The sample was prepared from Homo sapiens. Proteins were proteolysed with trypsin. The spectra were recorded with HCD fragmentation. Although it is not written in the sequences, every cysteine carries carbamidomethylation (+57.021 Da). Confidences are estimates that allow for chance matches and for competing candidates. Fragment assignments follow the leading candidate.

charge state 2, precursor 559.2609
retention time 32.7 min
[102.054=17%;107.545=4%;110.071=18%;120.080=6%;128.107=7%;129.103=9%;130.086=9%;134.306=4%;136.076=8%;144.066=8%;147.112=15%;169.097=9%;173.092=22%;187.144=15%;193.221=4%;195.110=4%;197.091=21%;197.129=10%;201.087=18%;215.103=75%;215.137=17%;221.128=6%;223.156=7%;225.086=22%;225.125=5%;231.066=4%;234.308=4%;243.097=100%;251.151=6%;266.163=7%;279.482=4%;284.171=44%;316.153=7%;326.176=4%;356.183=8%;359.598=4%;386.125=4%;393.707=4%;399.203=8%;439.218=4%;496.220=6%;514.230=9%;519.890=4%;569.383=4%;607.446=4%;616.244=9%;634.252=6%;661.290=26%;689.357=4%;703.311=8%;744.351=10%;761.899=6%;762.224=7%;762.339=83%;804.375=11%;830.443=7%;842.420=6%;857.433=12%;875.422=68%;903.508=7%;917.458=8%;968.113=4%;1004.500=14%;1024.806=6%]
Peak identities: 147.112 is y1 +K | 284.171 is y2 +H | 399.203 is y3 +D | 514.230 is y4 +D | 661.290 is y5 +F | 762.339 is y6 +T | 875.422 is y7 +I | 243.097 is b2 +[+42.0106]-AE | 356.183 is b3 +I | 129.103 is y1-H2O | 130.086 is y1-NH3 | 266.163 is y2-H2O | 496.220 is y4-H2O | 225.086 is b2-H2O | 439.218 is b4-H2O | 215.103 is a2 | 187.144 is int. IT-CO | 197.129 is int. IT-H2O | 215.137 is int. IT | 102.054 is Imm-E | 110.071 is Imm-H | 120.080 is Imm-F
Leading candidate: [+42.0106]-AEITFDDHK
Probability correct: 99%
Close rivals: n/a
Modifications: acetylation on the N-terminus
Formula: C49H72N12O18
Theoretical neutral mass: 1116.5088 Da
Error: -1.3 ppm
Organism: Homo sapiens
Observed mass: 1116.507 Da
Order not fixed by the main ion series: A1-E2